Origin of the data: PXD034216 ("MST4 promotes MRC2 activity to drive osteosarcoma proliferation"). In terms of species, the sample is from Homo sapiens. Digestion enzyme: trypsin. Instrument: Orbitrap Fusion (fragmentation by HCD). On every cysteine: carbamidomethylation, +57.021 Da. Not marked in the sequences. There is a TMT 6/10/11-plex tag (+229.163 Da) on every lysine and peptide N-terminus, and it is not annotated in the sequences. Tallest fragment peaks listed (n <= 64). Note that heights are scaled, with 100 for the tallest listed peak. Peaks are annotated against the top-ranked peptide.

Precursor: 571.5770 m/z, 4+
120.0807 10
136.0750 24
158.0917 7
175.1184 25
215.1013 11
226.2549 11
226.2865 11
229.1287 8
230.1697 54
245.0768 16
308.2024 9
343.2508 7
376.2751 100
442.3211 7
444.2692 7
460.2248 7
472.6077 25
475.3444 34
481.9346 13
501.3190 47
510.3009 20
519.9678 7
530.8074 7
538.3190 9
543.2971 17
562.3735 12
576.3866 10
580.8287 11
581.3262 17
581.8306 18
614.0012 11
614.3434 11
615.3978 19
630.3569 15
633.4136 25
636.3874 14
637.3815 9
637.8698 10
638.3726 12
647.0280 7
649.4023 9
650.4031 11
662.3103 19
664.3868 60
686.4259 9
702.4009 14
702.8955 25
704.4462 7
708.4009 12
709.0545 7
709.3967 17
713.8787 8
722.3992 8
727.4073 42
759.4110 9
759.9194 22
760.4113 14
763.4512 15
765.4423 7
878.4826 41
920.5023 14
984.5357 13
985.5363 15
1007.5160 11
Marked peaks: 175.12: y1+, 501.32: y5+, 630.36: y6+, 727.41: y7+, 460.22: b2+, 722.40: b8++, 481.93: b8+++, 920.50: b12++, 614.00: b12+++, 647.03: b13+++, 158.09: y1-NH3+, 229.13: y2-NH3+, 709.40: y7-H2O+, 543.30: b5-NH3++, 713.88: b8-NH3++, 120.08: F immonium, 230.17: tag ion
ID: DDKERPPFIPEGVVAR
Posterior probability: 0.99
Elemental formula: C97[13C]8H169N25[15N]2O29
Precursor error: +0.0 ppm
Explained intensity: 28%
Source protein: GTP-binding protein 4 (GTPBP4, Q9BZE4)
Protein positions: 369-384
Protein's organism: Homo sapiens
Neutral mass: 2282.279 Da
Order not fixed by the main ion series: D1-D2, K3-F8, V14-A15